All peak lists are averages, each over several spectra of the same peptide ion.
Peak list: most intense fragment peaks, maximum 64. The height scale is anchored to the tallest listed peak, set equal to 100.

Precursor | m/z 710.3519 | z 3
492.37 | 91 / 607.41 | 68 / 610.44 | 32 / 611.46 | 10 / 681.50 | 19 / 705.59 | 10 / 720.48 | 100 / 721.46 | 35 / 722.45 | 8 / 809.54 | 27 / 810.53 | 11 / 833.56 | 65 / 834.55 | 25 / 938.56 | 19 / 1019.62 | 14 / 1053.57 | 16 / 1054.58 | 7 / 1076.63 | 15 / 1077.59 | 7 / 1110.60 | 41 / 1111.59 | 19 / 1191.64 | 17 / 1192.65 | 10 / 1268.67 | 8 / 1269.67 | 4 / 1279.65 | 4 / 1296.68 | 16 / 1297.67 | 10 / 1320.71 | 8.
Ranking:
1) LRQPDAQEN(+0.98)GWLLDGYPR (high)
Share of listed intensity explained: 97%
Bond coverage: 10 of 17
Protein: Adenylate kinase, chloroplastic (ADK1, P43188)
Location: 77-94
Organism: Zea mays
Order taken from the database: L1-D5, G15-R18
Interpreted peaks: y4 at 492.37; y5 at 607.41; b5 at 610.44; b5 M+1 at 611.46; b6 at 681.50; b12^2+ at 705.59; y6 at 720.48; y6 M+1 at 721.46; b7 at 809.54; b7 M+1 at 810.53; y7 at 833.56; y7 M+1 at 834.55; b8 at 938.56; y8 at 1019.62; b9 at 1053.57; b9 M+1 at 1054.58; y9 at 1076.63; y9 M+1 at 1077.59; b10 at 1110.60; b10 M+1 at 1111.59; y10 at 1191.64; y10 M+1 at 1192.65; b11-17 at 1279.65; b11 at 1296.68; b11 M+1 at 1297.67; y11 at 1320.71

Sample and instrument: The sample was sourced from Zea mays. Fragmented using HCD. Fragment masses are of low resolution, good to about 0.5 m/z.